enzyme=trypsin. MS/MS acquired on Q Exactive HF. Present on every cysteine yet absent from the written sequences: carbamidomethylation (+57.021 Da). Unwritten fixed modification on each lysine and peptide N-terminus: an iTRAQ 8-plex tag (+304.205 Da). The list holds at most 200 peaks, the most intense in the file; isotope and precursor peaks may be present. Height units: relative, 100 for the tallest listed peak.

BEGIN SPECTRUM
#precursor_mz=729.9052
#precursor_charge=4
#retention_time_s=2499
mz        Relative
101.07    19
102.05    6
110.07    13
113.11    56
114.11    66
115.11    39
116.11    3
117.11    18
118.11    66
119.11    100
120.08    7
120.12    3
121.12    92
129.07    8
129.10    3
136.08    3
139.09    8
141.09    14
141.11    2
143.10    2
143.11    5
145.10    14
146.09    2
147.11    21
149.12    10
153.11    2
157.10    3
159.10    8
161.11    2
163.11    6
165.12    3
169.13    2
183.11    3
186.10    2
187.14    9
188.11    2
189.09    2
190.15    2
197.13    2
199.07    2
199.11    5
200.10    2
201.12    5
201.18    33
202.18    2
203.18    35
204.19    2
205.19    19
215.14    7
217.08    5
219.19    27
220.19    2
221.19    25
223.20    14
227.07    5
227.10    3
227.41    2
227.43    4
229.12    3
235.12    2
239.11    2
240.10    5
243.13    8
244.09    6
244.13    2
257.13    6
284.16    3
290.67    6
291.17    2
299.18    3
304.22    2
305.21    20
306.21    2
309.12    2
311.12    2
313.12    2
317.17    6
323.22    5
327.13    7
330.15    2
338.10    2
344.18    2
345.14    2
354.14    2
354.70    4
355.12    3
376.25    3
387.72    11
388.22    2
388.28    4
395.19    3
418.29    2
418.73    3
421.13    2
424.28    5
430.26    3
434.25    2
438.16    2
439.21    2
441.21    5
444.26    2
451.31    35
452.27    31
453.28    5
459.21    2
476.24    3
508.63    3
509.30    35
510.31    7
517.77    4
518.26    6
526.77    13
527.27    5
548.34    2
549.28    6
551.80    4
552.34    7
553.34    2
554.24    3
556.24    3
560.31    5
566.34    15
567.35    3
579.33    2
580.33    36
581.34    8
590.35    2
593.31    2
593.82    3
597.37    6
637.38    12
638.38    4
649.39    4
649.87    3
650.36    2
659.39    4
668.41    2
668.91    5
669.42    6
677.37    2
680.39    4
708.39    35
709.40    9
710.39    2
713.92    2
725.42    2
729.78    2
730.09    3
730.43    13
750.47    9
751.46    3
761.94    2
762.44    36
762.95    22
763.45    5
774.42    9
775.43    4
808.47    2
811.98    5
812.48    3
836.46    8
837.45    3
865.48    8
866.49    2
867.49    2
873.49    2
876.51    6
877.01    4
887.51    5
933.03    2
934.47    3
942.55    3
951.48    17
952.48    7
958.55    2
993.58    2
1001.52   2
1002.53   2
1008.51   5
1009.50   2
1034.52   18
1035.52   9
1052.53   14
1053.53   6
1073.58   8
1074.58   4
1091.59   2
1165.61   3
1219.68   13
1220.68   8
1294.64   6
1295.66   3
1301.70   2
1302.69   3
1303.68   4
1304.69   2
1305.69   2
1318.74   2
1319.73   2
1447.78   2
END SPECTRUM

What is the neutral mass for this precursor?
Using (m/z − 1.00728) × 4, the mass is 2915.592 Da.

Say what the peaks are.
reporter (119.11), reporter (121.12), reporter (118.11), reporter (114.11), reporter (113.11), reporter (115.11), y8^2 (762.44), b3 (580.33), b2 (509.30), y1 (451.31), b4 (708.39), b1 (452.27), y8^2 iso1 (762.95), whole tag (305.21), imm(Q) (101.07), b7-H2O (1034.52), reporter (117.11), b6 (951.48), y2 (566.34), b7 (1052.53), y3 (637.38), b4 iso1 (709.40), internal PEKD (774.42), b7-H2O iso1 (1035.52), y4 (750.47), b5 (836.46), b3 iso1 (581.34), y5 (865.48), a3 (552.34), b6 iso1 (952.48), b2 iso1 (510.31), imm(E) (102.05), b9 (1294.64), y10^2 (876.51), b7 iso1 (1053.53), a1 (424.28), y8^2 iso2 (763.45), y9^2 (811.98), internal PEKDL (887.51), y6^2 (649.39), y10^2 iso1 (877.01), a4 (680.39), internal PEK (659.39), y3 iso1 (638.38), internal PEKD iso1 (775.43), reporter (120.12), y8^3 (508.63), y9^2 iso1 (812.48), b5 iso1 (837.45), b9 iso1 (1295.66), b8 (1165.61), reporter (116.11), b6-NH3 (934.47), y2 iso1 (567.35), y7^2 (713.92), y2-H2O (548.34), internal PEKDLA (958.55), a3 iso1 (553.34), y10-H2O^2 (867.49), y5 iso1 (866.49), internal EKD (677.37), whole tag iso1 (306.21), internal TIE (344.18), y11^2 (933.03)

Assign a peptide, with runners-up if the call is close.
FGAQQDTIEVPEKDLADK
Assignment confidence: near certain, 99%

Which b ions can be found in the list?
b1, b2, b3, b4, b5, b6, b7, b8 and b9.

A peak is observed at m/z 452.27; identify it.
m/z 452.27: b1, the first residue (F), charge 1+.